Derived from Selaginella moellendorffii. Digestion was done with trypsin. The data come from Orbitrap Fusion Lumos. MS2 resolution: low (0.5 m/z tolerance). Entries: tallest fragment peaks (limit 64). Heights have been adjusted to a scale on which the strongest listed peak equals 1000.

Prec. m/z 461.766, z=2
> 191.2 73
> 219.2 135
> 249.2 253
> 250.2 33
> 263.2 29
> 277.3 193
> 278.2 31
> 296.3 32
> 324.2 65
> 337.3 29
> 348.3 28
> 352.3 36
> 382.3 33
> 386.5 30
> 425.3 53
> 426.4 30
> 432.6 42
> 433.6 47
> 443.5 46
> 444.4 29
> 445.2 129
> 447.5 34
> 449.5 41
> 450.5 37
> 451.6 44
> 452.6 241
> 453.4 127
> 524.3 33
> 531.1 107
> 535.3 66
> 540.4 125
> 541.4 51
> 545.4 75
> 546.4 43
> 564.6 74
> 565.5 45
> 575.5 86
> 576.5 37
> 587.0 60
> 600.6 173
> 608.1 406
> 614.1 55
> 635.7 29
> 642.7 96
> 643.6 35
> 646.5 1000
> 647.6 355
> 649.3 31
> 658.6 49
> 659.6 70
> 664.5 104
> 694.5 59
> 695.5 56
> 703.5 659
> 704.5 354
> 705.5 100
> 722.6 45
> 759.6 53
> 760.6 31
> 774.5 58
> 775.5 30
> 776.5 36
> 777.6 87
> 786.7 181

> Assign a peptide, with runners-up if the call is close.
YLASVIEK (confidence 95%)

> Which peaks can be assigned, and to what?
| m/z | ion |
|---|---|
| 249.2 | a2 |
| 277.3 | b2 |
| 348.3 | b3 |
| 575.5 | y5 |
| 576.5 | y5 isotope |
| 646.5 | y6 |
| 759.6 | y7 |
| 760.6 | y7 isotope |
| 776.5 | b7 |

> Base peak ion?
Assignment for m/z 646.5: y6, i.e. the last 6 residues (ASVIEK), charge 1+.

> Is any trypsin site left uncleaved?
No.

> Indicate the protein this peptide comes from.
Ferredoxin--nitrite reductase, chloroplastic (SELMODRAFT_178021, D8S9G0), residues 174 to 181; the same sequence is also encoded elsewhere (other genes: 1).